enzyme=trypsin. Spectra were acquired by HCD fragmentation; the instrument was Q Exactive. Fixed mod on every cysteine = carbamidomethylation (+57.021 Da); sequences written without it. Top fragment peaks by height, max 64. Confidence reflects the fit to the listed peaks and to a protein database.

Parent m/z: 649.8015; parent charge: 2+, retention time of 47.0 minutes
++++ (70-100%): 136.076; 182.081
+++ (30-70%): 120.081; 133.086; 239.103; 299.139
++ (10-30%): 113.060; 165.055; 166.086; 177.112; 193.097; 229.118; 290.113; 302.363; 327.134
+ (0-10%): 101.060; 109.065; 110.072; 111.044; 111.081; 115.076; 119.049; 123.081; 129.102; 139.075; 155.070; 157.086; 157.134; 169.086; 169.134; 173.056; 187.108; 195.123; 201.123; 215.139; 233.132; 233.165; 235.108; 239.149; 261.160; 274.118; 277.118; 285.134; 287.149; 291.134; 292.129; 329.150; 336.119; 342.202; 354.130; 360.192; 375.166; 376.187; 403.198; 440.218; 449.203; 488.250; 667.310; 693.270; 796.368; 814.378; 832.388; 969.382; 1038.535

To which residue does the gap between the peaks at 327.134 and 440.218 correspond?
The peaks are 113.084 apart, matching leucine or isoleucine (L/I) with residue mass 113.084.

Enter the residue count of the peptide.
The peptide is 11 residues long.

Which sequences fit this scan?
YYLTGSFIDGY
How sure: firm
Alternative assignments: none

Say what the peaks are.
y1 +Y (182.081), y2 +G (239.103), y3 +D (354.130), b2 +YY (327.134), b3 +L (440.218), b7 (832.388), y3-H2O (336.119), y4-H2O (449.203), b6-H2O (667.310), b7-H2O (814.378), a2 (299.139), int(DG) (173.056), int(ID-CO) (201.123), int(LT) (215.139), int(ID) (229.118), int(FI-CO) (233.165), int(SF) (235.108), int(FI) (261.160), int(GSF-H2O) (274.118), int(GSF) (292.129), int(FID) (376.187), imm(F) (120.081), imm(Y) (136.076)

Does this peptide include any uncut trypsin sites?
None.